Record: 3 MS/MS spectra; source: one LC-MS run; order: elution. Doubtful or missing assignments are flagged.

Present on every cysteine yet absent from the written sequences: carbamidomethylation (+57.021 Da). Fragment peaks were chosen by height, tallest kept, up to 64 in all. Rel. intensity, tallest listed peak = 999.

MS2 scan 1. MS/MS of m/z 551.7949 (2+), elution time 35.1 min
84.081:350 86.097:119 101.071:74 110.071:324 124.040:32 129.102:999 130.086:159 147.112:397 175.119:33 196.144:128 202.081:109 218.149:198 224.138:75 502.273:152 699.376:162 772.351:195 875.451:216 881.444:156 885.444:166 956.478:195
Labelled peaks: Imm-K-NH3 84.081, Imm-L/I 86.097, y1-H2O 129.102, y1-NH3 130.086, y1 147.112, b2 202.081, y2 218.149, b7 772.351, b8 885.444, b9 956.478
Top candidate: SNVDRAEIAK (high, 90%)
Monoisotopic mass: 1101.5778 Da
Neutral mass: 1101.575 Da

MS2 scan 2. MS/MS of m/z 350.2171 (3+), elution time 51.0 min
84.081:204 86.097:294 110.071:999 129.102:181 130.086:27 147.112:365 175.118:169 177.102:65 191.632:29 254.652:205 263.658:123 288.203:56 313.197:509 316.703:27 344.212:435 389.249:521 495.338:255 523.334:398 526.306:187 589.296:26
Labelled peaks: Imm-K-NH3 84.081, Imm-L/I 86.097, Imm-H 110.071, y1 175.118, b3 2+ 191.632, y2 288.203, b5 2+ 316.703, parent-H2O 3+ 344.212, b4 495.338
Top candidate: RKPLHELR (moderate, 80%); else something unlisted (very low, 20%)
Neutral mass: 1047.629 Da

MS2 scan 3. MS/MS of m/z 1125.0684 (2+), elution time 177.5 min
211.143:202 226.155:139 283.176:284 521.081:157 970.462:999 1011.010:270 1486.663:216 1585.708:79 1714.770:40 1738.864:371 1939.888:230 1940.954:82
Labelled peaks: b2 211.143, int. PK 226.155, y17 2+ 970.462, y13 1486.663, y15 1714.770
Top candidate: LPVPKEVCEAYGVEGLEFGR (high, 90%)
Monoisotopic mass: 2248.1198 Da
Neutral mass: 2248.122 Da

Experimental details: The analysed material came from Pseudomonas putida KT2440. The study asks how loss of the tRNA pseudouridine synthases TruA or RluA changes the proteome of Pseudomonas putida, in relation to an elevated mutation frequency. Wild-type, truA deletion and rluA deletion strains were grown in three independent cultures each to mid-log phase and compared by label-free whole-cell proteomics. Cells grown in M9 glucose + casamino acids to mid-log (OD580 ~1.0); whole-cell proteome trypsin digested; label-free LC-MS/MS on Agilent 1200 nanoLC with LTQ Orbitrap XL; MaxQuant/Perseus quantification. The proteins were cleaved with trypsin. MS used: LTQ Orbitrap XL.